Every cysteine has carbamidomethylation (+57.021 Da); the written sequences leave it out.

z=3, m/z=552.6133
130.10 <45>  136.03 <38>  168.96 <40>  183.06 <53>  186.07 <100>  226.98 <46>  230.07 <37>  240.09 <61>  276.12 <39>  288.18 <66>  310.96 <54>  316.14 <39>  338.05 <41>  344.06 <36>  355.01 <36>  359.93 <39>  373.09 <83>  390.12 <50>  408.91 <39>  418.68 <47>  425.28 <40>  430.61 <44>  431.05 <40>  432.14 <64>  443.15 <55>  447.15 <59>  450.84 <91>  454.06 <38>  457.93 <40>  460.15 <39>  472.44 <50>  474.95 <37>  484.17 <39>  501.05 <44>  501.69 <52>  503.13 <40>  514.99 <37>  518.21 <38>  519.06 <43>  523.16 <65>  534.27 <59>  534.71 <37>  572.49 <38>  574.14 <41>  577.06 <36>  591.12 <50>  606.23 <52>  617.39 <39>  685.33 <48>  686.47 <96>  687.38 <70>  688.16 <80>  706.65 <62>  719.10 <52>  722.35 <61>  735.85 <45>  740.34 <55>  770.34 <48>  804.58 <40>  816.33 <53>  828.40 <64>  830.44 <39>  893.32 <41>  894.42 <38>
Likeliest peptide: ANVNDIVNKAEDPEK, secure
Elemental formula: C69H114N20O27; Monoisotopic mass: 1654.8162 Da; Error: +1.1 ppm; Matched intensity: 18%; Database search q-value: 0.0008; Taxon: Trichodesmium erythraeum; Observed mass: 1654.818 Da
Assignments: b(2) (186.07), y(2) (276.12), y(3) (373.09), y(7)^2+ (408.91), y(5) (617.39), y(12)^2+ (686.47), y(6) (688.16), y(13)^2+ (735.85), y(7) (816.33)

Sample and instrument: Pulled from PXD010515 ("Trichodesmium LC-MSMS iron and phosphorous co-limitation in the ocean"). Sample organism: Trichodesmium erythraeum IMS101. Sample details: strain: IMS101. Enzyme used for proteolysis: trypsin. The spectra were recorded on Orbitrap Fusion. The fragment scans are low resolution (about ±0.5 m/z).